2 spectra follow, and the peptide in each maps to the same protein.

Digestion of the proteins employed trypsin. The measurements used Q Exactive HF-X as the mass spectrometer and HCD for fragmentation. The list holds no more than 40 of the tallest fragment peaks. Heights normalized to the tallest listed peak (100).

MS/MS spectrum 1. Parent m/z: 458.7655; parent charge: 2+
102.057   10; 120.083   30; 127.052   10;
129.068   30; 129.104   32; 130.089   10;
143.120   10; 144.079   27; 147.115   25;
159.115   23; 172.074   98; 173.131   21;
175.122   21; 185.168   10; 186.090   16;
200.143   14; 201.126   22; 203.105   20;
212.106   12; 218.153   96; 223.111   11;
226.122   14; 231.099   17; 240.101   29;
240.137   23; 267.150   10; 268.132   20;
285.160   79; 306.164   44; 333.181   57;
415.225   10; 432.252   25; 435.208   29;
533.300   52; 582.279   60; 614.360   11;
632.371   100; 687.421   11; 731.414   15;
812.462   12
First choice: NGIVTVN[+0.9840]AK
Posterior probability: 99%
Identified fragments:
147.115	y1 +K
218.153	y2 +A
333.181	y3 +N[+0.9840]
432.252	y4 +V
533.300	y5 +T
632.371	y6 +V
172.074	b2 +NG
285.160	b3 +I
129.104	y1-H2O
130.089	y1-NH3
200.143	y2-H2O
201.126	y2-NH3
415.225	y4-NH3
614.360	y6-H2O
268.132	b3-NH3
144.079	a2

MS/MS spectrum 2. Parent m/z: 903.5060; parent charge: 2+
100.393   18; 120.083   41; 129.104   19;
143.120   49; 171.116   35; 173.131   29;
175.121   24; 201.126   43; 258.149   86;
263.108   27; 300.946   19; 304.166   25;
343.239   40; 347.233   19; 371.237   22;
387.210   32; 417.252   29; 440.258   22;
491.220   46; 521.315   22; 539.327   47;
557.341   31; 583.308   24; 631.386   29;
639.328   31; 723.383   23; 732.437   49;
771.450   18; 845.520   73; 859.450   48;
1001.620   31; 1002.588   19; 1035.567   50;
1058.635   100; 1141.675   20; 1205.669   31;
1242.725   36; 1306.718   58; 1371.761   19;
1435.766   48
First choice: SLGIETM[+15.9949]GGVLTTLIER
Posterior probability: 99%
Identified fragments:
175.121	y1 +R
304.166	y2 +E
417.252	y3 +I
631.386	y5 +TL
732.437	y6 +T
845.520	y7 +L
1001.620	y9 +GV
1058.635	y10 +G
1205.669	y11 +M[+15.9949]
1306.718	y12 +T
1435.766	y13 +E
201.126	b2 +SL
258.149	b3 +G
371.237	b4 +I
1141.675	y11-CH4SO
1242.725	y12-CH4SO
1371.761	y13-CH4SO
173.131	a2
343.239	a4
143.120	internal LG-CO
171.116	internal LG
491.220	internal IETM[+15.9949]

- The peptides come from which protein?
  Chaperone protein DnaK (dnaK, A0A1D2KP24, Brochothrix thermosphacta).

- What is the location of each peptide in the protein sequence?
  SLGIETMGGVLTTLIER (368-384), NGIVTVNAK (451-459).

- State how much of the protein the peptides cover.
  4% of the sequence (26 out of 612 residues).